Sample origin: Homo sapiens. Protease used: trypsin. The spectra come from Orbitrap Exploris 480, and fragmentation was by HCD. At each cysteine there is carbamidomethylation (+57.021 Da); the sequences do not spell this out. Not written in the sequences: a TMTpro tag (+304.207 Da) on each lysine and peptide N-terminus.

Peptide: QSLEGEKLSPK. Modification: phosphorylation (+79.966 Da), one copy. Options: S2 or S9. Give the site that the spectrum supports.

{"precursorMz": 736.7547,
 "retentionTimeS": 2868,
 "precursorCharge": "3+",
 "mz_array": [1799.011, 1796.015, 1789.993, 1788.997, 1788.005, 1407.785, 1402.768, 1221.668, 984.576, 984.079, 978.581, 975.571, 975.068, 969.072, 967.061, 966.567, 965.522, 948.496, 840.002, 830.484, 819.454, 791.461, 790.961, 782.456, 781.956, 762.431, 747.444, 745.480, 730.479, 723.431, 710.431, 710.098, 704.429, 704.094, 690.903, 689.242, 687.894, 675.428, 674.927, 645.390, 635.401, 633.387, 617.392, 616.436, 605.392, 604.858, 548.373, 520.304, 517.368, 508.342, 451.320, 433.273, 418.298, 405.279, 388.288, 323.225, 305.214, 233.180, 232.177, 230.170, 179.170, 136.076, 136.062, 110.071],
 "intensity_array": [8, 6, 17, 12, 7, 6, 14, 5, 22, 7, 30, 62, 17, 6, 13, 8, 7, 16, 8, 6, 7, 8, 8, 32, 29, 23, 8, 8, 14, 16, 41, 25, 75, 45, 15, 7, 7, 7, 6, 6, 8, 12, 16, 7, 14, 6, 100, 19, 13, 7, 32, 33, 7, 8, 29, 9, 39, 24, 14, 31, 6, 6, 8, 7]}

Putting the modification on S9 matches b2 at 520.304, b4 at 762.431 and b6 at 948.496; putting it on S2 does not. QSLEGEKLS[Phospho]PK, modified at S9.

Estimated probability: 0.99
What each peak is: intact tag (305.214), a1 (405.279), b1 (433.273), y1 (451.320), b2 (520.304), y2 (548.373), a3 (605.392), y3-H3PO4 (617.392), b3 (633.387), y7-H3PO4^2 (674.927), y7-H3PO4^2 M+1 (675.428), b7^2 (690.903), precursor-H3PO4^3 (704.094), precursor-H3PO4^3 M+1 (704.429), y4-H3PO4 (730.479), b8^2 (747.444), b4 (762.431), b9-H3PO4^2 (781.956), b9-H3PO4^2 M+1 (782.456), a5 (791.461), b5 (819.454), b10-H3PO4^2 (830.484), b6 (948.496)